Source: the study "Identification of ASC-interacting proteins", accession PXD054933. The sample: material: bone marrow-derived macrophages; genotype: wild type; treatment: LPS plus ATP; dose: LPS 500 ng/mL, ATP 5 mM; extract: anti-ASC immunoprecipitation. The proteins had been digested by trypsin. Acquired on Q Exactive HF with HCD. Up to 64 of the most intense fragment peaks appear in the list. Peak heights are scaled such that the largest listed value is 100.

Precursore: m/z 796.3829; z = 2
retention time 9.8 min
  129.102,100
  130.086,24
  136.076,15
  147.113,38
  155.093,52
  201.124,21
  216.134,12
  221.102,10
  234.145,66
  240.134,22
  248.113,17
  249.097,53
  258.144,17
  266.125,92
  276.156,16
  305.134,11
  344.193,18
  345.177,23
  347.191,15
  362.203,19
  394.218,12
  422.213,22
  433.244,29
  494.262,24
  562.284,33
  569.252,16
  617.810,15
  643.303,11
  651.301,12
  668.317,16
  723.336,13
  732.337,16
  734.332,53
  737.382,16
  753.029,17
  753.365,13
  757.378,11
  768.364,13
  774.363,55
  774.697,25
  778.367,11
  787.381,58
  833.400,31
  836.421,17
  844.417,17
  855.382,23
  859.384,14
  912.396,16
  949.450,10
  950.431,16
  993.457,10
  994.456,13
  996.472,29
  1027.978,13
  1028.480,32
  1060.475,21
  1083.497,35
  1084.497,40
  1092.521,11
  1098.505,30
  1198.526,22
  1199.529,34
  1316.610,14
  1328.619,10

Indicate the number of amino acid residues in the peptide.
Length: 13 residues.

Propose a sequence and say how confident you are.
EVEERPDKDFAEK
Match confidence: 99%

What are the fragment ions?
y1-H2O (129.102), y1-NH3 (130.086), y1 (147.113), a2 (201.124), y2-H2O (258.144), y2 (276.156), y3 (347.191), y4 (494.262), y10^2 (617.810), b5 (643.303), b12^2 (723.336), y6 (737.382), precursor-H2O^2 (787.381), b7 (855.382), y8 (949.450), b9 (1098.505), b11 (1316.610)
Probably mixed in: HQGVM[+15.9949]VGM[+15.9949]GQKDSYVGDEAQSK, 3+, precursor 795.03. Ions: y2 (234.145), b2 (266.125), y3 (362.203), b4 (422.213), y5 (562.284), b5 (569.252), b6 (668.317), y7 (734.332), y8 (833.400), y10 (1083.497), y11 (1198.526)